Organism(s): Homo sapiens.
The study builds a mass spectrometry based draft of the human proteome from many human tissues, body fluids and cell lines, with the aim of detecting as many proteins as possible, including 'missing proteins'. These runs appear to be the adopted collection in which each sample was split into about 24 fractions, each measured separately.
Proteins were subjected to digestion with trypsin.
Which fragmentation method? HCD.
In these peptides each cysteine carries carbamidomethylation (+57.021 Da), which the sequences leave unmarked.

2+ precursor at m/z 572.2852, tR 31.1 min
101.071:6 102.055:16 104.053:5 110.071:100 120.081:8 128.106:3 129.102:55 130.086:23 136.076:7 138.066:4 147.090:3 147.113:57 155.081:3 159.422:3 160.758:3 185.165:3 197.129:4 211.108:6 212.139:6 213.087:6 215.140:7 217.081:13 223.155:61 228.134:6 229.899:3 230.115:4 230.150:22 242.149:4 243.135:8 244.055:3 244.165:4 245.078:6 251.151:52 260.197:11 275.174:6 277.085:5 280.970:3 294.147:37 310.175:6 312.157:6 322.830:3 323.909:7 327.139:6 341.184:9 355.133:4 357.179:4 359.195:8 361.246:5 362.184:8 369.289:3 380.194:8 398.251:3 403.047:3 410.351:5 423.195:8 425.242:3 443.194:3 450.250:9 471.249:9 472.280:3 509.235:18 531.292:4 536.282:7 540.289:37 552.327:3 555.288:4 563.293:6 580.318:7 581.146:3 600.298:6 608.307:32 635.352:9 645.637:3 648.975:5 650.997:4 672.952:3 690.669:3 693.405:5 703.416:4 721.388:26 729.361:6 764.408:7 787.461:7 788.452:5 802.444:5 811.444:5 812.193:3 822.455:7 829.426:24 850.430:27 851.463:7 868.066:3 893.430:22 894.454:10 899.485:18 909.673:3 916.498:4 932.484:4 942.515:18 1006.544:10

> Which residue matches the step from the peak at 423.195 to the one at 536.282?
The gap amounts to 113.087; the matching residue is leucine or isoleucine (L/I) at residue mass 113.084.

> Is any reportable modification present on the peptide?
Yes, this peptide has oxidation on M8.

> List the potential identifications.
HLEEVLEM[+15.9949]K (confidence 99%)

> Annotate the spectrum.
102.055 → imm. E
104.053 → imm. M
110.071 → imm. H
129.102 → y1-H2O+
130.086 → y1-NH3+
147.113 → y1+
215.140 → internal LE-CO
223.155 → a2+
230.150 → y2-CH4SO+
243.135 → internal LE
251.151 → b2+
277.085 → internal EM[+15.9949]
294.147 → y2+
359.195 → y3-CH4SO+
362.184 → b3-H2O+
380.194 → b3+
423.195 → y3+
471.249 → internal LEEV
472.280 → y4-CH4SO+
509.235 → b4+
536.282 → y4+
540.289 → p-CH4SO++
563.293 → p-H2O++
608.307 → b5+
635.352 → y5+
721.388 → b6+
829.426 → y7-CH4SO+
850.430 → b7+
893.430 → y7+
942.515 → y8-CH4SO+

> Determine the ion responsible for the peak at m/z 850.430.
m/z 850.430, ion b7+, the first 7 residues (HLEEVLE), charge 1+.

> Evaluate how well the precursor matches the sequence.
m/z (calc) = 572.2894; error = -7.3 ppm.

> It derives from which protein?
ELKS/Rab6-interacting/CAST family member 1 (ERC1, Q8IUD2), residues 919 to 927.